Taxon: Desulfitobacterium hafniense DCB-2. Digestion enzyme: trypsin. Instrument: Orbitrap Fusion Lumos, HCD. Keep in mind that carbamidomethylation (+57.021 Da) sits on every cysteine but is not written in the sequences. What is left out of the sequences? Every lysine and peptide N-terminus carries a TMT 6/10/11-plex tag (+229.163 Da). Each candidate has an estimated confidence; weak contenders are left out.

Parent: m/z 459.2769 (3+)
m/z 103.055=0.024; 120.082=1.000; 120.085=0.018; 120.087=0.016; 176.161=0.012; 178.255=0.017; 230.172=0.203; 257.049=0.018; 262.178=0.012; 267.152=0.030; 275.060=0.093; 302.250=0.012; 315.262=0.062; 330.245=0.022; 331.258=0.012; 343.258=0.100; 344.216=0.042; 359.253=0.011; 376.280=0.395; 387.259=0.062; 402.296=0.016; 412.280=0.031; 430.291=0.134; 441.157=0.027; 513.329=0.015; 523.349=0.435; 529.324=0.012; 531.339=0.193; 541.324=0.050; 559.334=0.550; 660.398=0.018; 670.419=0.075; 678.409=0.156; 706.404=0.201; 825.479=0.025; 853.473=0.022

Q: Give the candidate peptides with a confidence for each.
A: ISEFFFK
Conf.: 0.99

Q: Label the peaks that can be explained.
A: 120.082 is immonium F, 230.172 is whole tag, 262.178 is y2(2+), 315.262 is a1, 343.258 is b1, 359.253 is y1-17, 376.280 is y1, 402.296 is a2, 412.280 is b2-18, 430.291 is b2, 523.349 is y2, 531.339 is a3, 541.324 is b3-18, 559.334 is b3, 670.419 is y3, 678.409 is a4, 706.404 is b4, 825.479 is a5, 853.473 is b5

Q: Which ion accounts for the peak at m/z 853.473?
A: Ion b5 is the peak at m/z 853.473: the first 5 residues (ISEFF), charge 1+.

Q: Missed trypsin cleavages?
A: Count: 0.

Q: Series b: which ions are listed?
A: b1, b2, b3, b4 and b5.

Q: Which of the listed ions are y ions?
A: y1, y2 and y3.